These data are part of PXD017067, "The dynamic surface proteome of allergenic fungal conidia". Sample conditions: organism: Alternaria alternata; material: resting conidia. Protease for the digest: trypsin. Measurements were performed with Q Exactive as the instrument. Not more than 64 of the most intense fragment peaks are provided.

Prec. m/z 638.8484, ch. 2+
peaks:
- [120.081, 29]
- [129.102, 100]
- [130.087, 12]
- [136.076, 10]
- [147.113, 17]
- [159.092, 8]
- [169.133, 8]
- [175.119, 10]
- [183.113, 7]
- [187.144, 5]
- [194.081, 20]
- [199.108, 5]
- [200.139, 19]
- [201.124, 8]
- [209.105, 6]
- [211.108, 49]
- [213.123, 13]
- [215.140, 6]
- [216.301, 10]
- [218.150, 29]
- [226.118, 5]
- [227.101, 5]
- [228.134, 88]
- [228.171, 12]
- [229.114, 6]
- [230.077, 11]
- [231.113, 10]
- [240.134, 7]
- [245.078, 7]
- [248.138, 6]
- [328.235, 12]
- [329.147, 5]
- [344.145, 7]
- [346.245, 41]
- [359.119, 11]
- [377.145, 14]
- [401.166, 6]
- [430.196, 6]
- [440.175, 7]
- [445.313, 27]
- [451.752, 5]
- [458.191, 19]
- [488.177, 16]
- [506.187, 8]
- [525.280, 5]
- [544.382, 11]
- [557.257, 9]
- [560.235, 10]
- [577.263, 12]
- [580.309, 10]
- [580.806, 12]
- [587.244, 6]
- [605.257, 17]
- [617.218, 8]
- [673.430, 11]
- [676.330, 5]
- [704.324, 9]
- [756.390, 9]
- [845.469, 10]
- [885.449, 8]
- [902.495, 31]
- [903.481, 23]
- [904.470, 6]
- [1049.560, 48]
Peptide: VQFGGDEVVKAK
Estimated probability: 0.99
Modifications: none
Formula: C57H93N15O18
Monoisotopic mass: 1275.6823 Da
Error: -0.0 ppm
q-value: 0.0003
Neutral mass: 1275.682 Da
Peak labels:
147.113 y1
218.150 y2
346.245 y3
445.313 y4
544.382 y5
673.430 y6
845.469 y8
902.495 y9
451.752 y9^2+
1049.560 y10
525.280 y10^2+
228.134 b2
129.102 y1-18
130.087 y1-17
201.124 y2-17
328.235 y3-18
580.309 y11-18^2+
580.806 y11-17^2+
211.108 b2-17
587.244 b6-17
200.139 a2
228.171 internal VK
230.077 internal GGD
245.078 internal DE
344.145 internal DEV
359.119 internal GGDE
377.145 internal FGGD
401.166 internal GDEV
120.081 immonium F